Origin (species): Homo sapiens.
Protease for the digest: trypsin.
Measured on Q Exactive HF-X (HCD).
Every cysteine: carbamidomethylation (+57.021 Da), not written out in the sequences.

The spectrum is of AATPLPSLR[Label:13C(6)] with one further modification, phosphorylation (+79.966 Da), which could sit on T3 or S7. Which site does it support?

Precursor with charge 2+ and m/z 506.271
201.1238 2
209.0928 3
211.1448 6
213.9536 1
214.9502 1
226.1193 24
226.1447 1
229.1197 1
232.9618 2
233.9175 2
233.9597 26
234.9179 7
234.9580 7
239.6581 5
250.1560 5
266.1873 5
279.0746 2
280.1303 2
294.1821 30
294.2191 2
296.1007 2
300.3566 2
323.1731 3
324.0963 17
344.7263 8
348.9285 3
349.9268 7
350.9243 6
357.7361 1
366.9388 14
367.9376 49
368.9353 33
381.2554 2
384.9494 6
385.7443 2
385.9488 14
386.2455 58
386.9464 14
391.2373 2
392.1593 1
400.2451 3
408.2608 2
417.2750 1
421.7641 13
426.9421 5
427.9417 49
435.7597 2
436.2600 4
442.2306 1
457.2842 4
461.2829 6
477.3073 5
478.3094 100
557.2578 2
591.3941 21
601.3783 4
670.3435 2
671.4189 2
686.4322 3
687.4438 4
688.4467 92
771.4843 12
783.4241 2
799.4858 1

site: T3 | peptide: AAT[Phospho]PLPSLR[Label:13C(6)]. With the modification on T3 there is a fit to y4 at 478.3094, y5 at 591.3941 and y6 at 688.4467; with it on S7 there is not.

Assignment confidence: firm, 99%
Matched peaks:
int. SL	201.1238
int. PL	211.1448
b3-H3PO4	226.1193
y4^2	239.6581
int. T[Phospho]P	279.0746
a3	296.1007
b4-H3PO4	323.1731
b3	324.0963
y6^2	344.7263
y3	381.2554
y7-H3PO4^2	386.2455
int. T[Phospho]PL	392.1593
y8-H3PO4^2	421.7641
b5-H3PO4	436.2600
precursor-H3PO4^2	457.2842
y4-NH3	461.2829
y4	478.3094
y5	591.3941
y6-NH3	671.4189
y6	688.4467
y7-H3PO4	771.4843